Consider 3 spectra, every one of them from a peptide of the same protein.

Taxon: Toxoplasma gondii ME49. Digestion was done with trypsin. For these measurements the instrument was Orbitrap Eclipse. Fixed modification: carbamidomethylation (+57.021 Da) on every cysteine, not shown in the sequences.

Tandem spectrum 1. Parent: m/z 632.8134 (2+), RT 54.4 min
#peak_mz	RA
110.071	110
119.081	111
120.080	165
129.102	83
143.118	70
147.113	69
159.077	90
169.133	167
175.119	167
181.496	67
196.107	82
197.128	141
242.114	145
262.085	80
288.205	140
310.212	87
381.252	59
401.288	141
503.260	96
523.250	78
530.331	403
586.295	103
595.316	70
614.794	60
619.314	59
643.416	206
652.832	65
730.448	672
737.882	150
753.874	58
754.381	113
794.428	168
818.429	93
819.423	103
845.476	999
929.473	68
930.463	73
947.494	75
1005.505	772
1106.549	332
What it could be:
1) GTTCDSIEILR [near certain, 99%]
Interpreted peaks: 175.119: y1 | 288.205: y2 | 401.288: y3 | 530.331: y4 | 643.416: y5 | 730.448: y6 | 845.476: y7 | 1005.505: y8 | 503.260: y8²⁺ | 1106.549: y9 | 159.077: b2 | 242.114: b3-H2O | 262.085: int(TC)

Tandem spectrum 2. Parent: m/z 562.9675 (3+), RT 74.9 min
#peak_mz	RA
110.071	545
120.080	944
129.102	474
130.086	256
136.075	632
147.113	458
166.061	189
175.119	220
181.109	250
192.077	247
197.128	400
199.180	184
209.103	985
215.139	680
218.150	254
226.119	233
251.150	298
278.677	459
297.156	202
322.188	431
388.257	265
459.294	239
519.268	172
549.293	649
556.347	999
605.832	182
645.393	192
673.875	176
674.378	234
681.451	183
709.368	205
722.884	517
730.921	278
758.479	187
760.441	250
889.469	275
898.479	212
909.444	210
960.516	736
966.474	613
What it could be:
1) ELAYLHAEGFPAGALK [near certain, 99%]
Interpreted peaks: 147.113: y1 | 388.257: y4 | 459.294: y5 | 556.347: y6 | 278.677: y6²⁺ | 760.441: y8 | 889.469: y9 | 960.516: y10 | 549.293: y11²⁺ | 605.832: y12²⁺ | 722.884: y14²⁺ | 129.102: y1-H2O | 130.086: y1-NH3 | 709.368: b6-H2O | 909.444: b8-H2O | 966.474: b9-H2O | 215.139: a2 | 181.109: int(HA-CO) | 209.103: int(HA) | 226.119: int(PAG) | 251.150: int(LH) | 297.156: int(PAGA) | 322.188: int(LHA) | 110.071: immonium H | 120.080: immonium F | 136.075: immonium Y

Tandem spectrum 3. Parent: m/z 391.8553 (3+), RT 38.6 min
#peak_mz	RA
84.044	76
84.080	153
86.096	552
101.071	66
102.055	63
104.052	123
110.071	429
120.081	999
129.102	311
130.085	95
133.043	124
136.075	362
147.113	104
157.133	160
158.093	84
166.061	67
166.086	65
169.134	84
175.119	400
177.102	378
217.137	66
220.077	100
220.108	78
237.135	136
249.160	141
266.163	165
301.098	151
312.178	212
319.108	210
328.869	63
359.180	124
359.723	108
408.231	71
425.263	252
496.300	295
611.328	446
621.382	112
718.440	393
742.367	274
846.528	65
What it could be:
1) CSALMDAIHR [near certain, 99%]
Interpreted peaks: 175.119: y1 | 312.178: y2 | 425.263: y3 | 496.300: y4 | 611.328: y5 | 742.367: y6 | 319.108: b3 | 158.093: y1-NH3 | 301.098: b3-H2O | 133.043: a1 | 220.077: a2 | 86.096: immonium L/I | 104.052: immonium M | 110.071: immonium H

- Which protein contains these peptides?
  glutamine--fructose-6-phosphate transaminase (isomerizing) (TGME49_231350, S8F2U3).

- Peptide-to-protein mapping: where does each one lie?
  GTTCDSIEILR (300-310), CSALMDAIHR (720-729), ELAYLHAEGFPAGALK (778-793).

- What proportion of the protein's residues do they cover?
  Out of 898 residues, 37; that is 4%.